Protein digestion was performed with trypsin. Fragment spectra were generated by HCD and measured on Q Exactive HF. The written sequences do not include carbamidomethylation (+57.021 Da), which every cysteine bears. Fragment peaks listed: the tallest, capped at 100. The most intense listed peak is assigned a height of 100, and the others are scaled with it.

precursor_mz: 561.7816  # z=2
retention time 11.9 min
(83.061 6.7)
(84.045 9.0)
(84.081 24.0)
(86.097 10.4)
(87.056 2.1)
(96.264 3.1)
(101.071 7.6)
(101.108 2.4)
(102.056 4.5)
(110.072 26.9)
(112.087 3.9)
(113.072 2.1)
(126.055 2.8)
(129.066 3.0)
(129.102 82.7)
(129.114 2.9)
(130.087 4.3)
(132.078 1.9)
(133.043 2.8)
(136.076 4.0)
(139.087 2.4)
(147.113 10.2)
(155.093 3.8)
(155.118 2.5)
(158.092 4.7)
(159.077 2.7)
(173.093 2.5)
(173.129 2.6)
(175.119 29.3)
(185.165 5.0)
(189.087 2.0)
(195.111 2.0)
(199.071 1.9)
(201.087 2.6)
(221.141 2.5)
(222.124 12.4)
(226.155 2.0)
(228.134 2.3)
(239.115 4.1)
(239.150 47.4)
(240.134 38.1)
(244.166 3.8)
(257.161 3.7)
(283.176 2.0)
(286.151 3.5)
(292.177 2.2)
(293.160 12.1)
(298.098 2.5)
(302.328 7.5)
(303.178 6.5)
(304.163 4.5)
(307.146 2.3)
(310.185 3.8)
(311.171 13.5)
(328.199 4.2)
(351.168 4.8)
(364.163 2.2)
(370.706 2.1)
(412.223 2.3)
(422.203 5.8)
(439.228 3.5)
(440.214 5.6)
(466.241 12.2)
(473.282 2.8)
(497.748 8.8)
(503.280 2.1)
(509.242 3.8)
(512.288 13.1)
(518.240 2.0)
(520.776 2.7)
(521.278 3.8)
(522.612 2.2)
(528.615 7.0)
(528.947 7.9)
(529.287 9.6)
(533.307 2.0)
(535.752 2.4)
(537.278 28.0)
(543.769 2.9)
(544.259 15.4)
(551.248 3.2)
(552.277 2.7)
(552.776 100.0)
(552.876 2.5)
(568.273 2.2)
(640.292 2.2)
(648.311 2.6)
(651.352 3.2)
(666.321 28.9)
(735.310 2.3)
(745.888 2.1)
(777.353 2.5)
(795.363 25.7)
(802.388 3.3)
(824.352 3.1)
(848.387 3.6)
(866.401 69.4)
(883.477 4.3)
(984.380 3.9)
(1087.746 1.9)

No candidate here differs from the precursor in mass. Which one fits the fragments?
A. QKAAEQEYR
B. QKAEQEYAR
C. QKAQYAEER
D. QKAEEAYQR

Candidate D: QKAEEAYQR.

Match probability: 99%
Ions assigned: precursor-18^2 at 552.776, y7 at 866.401, b2-18 at 239.150, b2-17 at 240.134, y1 at 175.119, y5 at 666.321, y4 at 537.278, y6 at 795.363, imm(K-17) at 84.081, b3-17 at 311.171, y3 at 466.241, imm(E-18) at 84.045, y8^2 at 497.748, a1 at 101.071, y2 at 303.178, b4-17 at 440.214, y1-17 at 158.092, imm(E) at 102.056, b3 at 328.199, imm(Y) at 136.076, imm(R-17) at 112.087, b3-18 at 310.185, b2 at 257.161, y7-18 at 848.387, y2-17 at 286.151, b4-18 at 439.228, imm(R) at 129.114, y5-18 at 648.311, AE internal at 201.087, AE-28 internal at 173.093, y6-18 at 777.353, imm(K) at 101.108, b5-18 at 568.273, b6-17 at 640.292